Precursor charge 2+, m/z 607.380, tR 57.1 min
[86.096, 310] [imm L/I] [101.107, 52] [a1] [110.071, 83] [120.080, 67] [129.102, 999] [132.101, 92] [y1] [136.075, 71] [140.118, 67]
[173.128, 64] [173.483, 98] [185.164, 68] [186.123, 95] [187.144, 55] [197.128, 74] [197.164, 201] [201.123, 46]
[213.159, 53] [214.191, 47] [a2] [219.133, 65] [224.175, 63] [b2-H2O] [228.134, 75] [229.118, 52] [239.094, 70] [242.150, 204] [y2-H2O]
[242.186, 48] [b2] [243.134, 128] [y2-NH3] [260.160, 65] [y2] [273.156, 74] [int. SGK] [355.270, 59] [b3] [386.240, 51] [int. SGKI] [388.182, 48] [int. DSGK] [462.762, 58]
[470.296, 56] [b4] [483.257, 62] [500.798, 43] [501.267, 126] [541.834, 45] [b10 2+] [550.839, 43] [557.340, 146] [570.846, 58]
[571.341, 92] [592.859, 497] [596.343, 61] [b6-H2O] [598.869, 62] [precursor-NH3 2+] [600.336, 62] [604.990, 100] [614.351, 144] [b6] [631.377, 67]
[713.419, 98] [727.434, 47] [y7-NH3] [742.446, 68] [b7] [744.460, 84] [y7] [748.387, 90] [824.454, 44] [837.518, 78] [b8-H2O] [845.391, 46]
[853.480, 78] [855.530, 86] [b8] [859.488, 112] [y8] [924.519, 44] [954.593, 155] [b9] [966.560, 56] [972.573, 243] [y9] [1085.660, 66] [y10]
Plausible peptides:
1. KILDSGKIVQI (99%)
Mods: none
Molecular formula: C55H100N14O16
Monoisotopic mass: 1212.7442 Da
Share of listed intensity explained: 38%
Cleavages seen: 9 of 10
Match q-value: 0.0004
Protein's organism: Homo sapiens
Precursor neutral mass: 1212.745 Da

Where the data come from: Organism: Homo sapiens. The sample: run type: fraction series; strain: SK-N-MC expressing HLA-A*02:01; material: cells; health: Ewing sarcoma; treatment: interferon gamma; dose: 100 IU/mL; time: 24 h; extract: HLA class I peptides (bb7.2 immunoprecipitation); fraction: 10. No protease was used to prepare these peptides. Acquisition details: instrument Orbitrap Fusion, fragmentation HCD.